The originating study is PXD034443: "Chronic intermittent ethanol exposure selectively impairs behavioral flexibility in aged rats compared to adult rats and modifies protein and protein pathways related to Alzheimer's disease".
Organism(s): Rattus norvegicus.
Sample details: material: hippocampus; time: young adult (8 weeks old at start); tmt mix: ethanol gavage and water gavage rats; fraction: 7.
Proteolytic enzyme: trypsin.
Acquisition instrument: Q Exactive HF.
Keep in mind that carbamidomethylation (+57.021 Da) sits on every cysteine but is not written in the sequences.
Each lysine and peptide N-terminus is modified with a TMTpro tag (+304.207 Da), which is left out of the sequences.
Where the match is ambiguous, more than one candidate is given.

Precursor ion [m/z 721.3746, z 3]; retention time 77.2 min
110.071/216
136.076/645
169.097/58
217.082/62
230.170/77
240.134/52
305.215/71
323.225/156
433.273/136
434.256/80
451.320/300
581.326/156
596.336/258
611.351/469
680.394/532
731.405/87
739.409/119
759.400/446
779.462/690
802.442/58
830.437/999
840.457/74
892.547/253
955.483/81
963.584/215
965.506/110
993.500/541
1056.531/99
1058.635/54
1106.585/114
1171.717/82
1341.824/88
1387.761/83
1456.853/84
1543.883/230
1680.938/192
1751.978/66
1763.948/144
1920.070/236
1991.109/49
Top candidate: QYYAYLTDTQCK
Conf.: confident
PTMs: only the fixed ones
Precursor error: +0.4 ppm
Bonds covered: 11 of 11
Peak labels:
mz,ion
136.076,imm(Y)
217.082,internal-TD
305.215,cleaved tag
433.273,b1
451.320,y1
596.336,b2
611.351,y2
731.405,a3
739.409,y3
759.400,b3
802.442,a4
830.437,b4
840.457,y4
955.483,y5
965.506,a5
993.500,b5
1056.531,y6
1106.585,b6